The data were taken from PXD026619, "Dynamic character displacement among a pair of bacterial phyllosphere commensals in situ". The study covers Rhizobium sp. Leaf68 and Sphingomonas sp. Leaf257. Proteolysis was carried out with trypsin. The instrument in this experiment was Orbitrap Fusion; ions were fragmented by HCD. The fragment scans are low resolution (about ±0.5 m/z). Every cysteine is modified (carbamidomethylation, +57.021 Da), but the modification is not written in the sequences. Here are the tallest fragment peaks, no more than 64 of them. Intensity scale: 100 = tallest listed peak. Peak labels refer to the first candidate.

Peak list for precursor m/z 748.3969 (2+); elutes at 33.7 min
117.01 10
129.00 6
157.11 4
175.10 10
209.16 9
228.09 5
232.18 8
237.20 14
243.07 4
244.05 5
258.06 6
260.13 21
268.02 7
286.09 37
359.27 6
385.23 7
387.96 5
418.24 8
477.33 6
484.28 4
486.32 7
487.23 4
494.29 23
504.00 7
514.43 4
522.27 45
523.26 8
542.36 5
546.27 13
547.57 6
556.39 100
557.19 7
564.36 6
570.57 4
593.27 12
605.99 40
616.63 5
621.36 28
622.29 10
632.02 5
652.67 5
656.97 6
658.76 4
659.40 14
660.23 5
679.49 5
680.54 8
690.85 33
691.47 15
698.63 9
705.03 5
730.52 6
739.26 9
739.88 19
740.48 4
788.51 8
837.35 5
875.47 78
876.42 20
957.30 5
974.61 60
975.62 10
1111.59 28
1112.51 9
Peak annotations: 157.11 (y1-H2O), 175.10 (y1), 258.06 (a3), 286.09 (b3), 385.23 (b4), 418.24 (y3), 494.29 (a5), 522.27 (b5), 523.26 (b5 iso1), 546.27 (y4), 556.39 (y9²⁺), 605.99 (y10²⁺), 621.36 (b6), 622.29 (b6 iso1), 659.40 (y5), 660.23 (y5 iso1), 690.85 (y12²⁺), 739.26 (prec-H2O²⁺), 788.51 (y6), 837.35 (b8), 875.47 (y7), 876.42 (y7 iso1), 974.61 (y8), 975.62 (y8 iso1), 1111.59 (y9), 1112.51 (y9 iso1)
Leading candidate: DGLVHVSEIKNER
Conf.: firm
Molecular formula: C63H106N20O22
Calculated monoisotopic mass: 1494.7791 Da
Precursor mass error: +0.1 ppm
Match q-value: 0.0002